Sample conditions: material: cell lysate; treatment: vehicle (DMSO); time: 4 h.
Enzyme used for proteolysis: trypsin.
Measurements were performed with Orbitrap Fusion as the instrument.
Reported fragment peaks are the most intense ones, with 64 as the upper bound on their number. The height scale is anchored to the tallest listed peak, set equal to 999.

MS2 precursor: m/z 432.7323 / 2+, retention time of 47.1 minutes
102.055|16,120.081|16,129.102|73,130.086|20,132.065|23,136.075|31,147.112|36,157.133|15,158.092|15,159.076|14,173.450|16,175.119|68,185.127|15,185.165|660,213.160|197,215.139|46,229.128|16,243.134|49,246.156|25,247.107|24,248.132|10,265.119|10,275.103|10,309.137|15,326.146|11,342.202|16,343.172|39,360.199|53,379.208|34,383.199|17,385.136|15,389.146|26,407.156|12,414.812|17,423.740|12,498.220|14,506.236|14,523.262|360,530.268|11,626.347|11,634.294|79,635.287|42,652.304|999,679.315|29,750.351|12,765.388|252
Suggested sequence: VLEYNAR
Confidence: 0.99
Modified residues: none; Chemical formula: C38H61N11O12; Theoretical neutral mass: 863.4501 Da; Precursor mass error: -0.1 ppm; Matched intensity: 86%; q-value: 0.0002; Observed mass: 863.450 Da
Annotated peaks:
102.055|16 (E immonium),120.081|16 (?),129.102|73 (?),130.086|20 (?),132.065|23 (?),136.075|31 (Y immonium),147.112|36 (?),157.133|15 (?),158.092|15 (y(1)-NH3),159.076|14 (?),173.450|16 (?),175.119|68 (y(1)),185.127|15 (?),185.165|660 (a(2)),213.160|197 (b(2)),215.139|46 (int. LE-CO),229.128|16 (y(2)-NH3),243.134|49 (int. LE),246.156|25 (y(2)),247.107|24 (?),248.132|10 (?),265.119|10 (?),275.103|10 (?),309.137|15 (?),326.146|11 (?),342.202|16 (b(3)),343.172|39 (y(3)-NH3),360.199|53 (y(3)),379.208|34 (?),383.199|17 (y(6)++),385.136|15 (?),389.146|26 (int. EYN-H2O),407.156|12 (int. EYN),414.812|17 (?),423.740|12 (?),498.220|14 (?),506.236|14 (y(4)-NH3),523.262|360 (y(4)),530.268|11 (?),626.347|11 (?),634.294|79 (y(5)-H2O),635.287|42 (?),652.304|999 (y(5)),679.315|29 (?),750.351|12 (?),765.388|252 (y(6))